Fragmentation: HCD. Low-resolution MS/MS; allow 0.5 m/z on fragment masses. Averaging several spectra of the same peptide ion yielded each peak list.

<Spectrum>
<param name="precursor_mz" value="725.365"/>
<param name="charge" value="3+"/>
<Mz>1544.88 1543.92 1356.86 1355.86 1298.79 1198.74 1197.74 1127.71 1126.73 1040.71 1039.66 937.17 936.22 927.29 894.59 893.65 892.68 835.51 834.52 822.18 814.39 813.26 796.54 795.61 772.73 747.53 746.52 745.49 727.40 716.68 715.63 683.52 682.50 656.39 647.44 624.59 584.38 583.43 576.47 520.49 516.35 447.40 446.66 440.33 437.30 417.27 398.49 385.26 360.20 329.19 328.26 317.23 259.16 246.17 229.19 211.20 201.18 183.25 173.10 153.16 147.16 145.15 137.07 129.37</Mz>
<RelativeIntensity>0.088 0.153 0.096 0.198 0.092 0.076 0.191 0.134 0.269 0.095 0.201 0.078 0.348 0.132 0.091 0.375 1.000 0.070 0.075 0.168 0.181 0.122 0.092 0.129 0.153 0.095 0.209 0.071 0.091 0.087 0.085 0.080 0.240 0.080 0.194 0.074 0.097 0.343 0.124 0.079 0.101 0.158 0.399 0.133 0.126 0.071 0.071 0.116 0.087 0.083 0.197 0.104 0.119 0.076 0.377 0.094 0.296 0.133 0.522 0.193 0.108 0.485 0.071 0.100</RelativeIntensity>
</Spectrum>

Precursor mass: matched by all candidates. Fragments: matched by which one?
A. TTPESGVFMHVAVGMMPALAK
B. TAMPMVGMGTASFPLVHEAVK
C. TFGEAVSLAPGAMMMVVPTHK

Answer: B
The counts of b and y ions that match are 7 for A, 20 for B and 4 for C.

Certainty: 99%
Matched peaks: 145.15 [a2]; 147.16 [y1]; 173.10 [b2]; 201.18 [b4^2]; 229.19 [y2-NH3]; 246.17 [y2]; 317.23 [y3]; 398.49 [y7^2]; 520.49 [y9^2]; 583.43 [y5]; 584.38 [y5 M+1]; 624.59 [y18^3]; 682.50 [y6]; 683.52 [y6 M+1]; 772.73 [y15^2]; 795.61 [y7]; 813.26 [y16-H2O^2]; 822.18 [y16^2]; 892.68 [y8]; 893.65 [y8 M+1]; 927.29 [y18-H2O^2]; 936.22 [y18^2]; 1039.66 [y9]; 1040.71 [y9 M+1]; 1126.73 [y10]; 1127.71 [y10 M+1]; 1197.74 [y11]; 1198.74 [y11 M+1]; 1298.79 [y12]; 1355.86 [y13]; 1356.86 [y13 M+1]; 1543.92 [y15]; 1544.88 [y15 M+1]